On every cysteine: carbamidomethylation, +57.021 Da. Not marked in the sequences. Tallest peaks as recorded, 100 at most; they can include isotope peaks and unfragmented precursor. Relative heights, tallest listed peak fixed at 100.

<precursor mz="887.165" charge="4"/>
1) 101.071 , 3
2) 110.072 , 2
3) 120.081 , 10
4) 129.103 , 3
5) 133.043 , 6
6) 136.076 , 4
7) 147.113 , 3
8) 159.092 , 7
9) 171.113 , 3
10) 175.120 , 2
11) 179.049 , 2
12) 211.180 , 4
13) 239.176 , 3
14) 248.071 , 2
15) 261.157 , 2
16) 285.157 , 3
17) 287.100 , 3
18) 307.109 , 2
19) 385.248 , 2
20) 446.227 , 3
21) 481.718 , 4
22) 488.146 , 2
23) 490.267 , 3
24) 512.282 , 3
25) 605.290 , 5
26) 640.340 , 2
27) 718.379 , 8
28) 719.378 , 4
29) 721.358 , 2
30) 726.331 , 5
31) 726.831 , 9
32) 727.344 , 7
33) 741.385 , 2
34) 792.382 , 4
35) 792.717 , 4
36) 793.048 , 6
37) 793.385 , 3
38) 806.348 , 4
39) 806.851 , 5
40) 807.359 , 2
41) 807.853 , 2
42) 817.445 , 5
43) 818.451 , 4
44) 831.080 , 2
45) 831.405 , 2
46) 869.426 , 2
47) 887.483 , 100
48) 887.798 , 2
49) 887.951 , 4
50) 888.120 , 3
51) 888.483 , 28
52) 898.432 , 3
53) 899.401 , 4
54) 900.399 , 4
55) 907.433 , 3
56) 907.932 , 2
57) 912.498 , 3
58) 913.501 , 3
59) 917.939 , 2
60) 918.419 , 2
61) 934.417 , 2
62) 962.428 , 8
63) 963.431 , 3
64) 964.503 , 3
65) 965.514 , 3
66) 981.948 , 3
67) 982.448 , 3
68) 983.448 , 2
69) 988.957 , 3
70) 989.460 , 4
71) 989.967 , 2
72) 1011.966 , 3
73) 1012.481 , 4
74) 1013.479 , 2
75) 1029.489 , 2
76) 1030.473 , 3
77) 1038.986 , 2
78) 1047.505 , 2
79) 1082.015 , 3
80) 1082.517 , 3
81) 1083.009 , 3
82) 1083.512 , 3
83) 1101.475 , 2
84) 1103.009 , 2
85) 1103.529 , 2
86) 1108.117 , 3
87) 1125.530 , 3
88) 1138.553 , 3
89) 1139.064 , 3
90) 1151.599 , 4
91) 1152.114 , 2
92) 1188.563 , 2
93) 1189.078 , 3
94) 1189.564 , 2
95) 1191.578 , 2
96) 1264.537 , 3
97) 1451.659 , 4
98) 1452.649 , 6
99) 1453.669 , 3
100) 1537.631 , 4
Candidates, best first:
* VGQAGVQIGNACWELYCLEHGIQPNGTM(+15.99)PSDK | 90%
Modifications: oxidation on M28; Explained intensity: 18%; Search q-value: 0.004; From protein: Tubulin alpha chain (TUB5A, A0A8V1ACK7); Position in protein: 58-89; Protein's organism: Gallus gallus; Observed mass: 3544.631 Da
Assigned peaks:
- 962.43: y9
- 159.09: imm W
- 1452.65: b14-H2O
- 133.04: imm C(cam)
- 900.40: y16++
- 136.08: imm Y
- 481.72: y9++
- 981.95: y17++
- 982.45: y17++ M+1
- 963.43: y9 M+1
- 446.23: y4
- 101.07: imm Q
- 129.10: a2
- 147.11: y1
- 285.16: b3
- 512.28: b6
- 1138.55: b12-NH3
- 898.43: y9-CH4SO
- 640.34: b7
- 1103.01: y19++
- 110.07: imm H
- 1029.49: y18-H2O++

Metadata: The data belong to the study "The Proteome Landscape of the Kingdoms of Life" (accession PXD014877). Experimental condition: organism: Gallus gallus; fraction: high-pH fraction 7. The proteins had been digested by trypsin. Setup: Q Exactive, HCD.